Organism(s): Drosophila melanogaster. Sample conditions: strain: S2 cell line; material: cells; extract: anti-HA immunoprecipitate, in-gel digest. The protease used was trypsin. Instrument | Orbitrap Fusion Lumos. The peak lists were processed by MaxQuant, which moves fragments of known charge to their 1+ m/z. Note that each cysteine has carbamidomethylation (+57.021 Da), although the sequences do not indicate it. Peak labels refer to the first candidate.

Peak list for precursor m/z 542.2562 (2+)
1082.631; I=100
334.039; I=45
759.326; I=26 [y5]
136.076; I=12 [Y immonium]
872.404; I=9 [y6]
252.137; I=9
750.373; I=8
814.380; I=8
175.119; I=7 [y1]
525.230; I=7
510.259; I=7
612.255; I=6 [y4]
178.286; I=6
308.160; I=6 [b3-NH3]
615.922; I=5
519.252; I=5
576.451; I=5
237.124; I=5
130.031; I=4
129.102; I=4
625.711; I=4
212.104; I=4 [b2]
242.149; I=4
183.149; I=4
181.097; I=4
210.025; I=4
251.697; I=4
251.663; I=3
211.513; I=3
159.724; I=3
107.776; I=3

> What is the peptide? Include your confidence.
- NPIFYCNR, 98%